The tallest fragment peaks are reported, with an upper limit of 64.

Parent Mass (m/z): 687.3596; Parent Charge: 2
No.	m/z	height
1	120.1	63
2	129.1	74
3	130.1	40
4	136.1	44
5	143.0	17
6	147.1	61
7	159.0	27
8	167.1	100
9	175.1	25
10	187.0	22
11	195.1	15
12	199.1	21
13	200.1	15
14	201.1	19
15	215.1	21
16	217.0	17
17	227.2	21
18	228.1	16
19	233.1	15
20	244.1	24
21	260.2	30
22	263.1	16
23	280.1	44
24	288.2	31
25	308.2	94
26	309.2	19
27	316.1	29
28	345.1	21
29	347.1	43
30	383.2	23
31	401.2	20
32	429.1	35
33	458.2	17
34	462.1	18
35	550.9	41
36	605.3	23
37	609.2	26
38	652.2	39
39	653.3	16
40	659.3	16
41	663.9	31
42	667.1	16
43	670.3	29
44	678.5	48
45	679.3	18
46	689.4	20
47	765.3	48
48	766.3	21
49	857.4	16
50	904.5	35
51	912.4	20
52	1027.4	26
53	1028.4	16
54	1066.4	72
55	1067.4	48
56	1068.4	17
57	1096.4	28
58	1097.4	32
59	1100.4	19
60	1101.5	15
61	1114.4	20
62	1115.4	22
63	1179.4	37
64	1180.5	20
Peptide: H(+57.02)LSQEIFDSLK 0.85
Elemental formula: C61H96N16O20
Error: +4.3 ppm
Source protein: Arginine kinase (A0A913WVJ4)
Location: 386-396
Peak identities: y1+ at 147.1; y2+ at 260.2; y3+ at 347.1; y4+ at 462.1; y5+ at 609.2; y9+ at 1066.4; y10+ at 1179.4; b2+ at 308.2; b5+ at 652.2; b6+ at 765.3; b6++ at 383.2; b7+ at 912.4; b8+ at 1027.4; b9+ at 1114.4; y1-H2O+ at 129.1; b9-H2O+ at 1096.4; b9-NH3+ at 1097.4; a1+ at 167.1; a2+ at 280.1; prec-H2O++ at 678.5; Imm-F at 120.1; b5+ isotope at 653.3; b6+ isotope at 766.3; b8+ isotope at 1028.4; y9+ isotope at 1067.4; y10+ isotope at 1180.5

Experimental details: The sample was prepared from Exaiptasia diaphana. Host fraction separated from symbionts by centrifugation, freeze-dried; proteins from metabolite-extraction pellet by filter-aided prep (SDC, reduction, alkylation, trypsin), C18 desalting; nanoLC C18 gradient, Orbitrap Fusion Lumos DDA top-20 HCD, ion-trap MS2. Sample details: material: host tissue fraction (symbionts removed). The digest was prepared with trypsin. Acquired on Orbitrap Fusion Lumos with HCD. Fragment masses are of low resolution, good to about 0.5 m/z.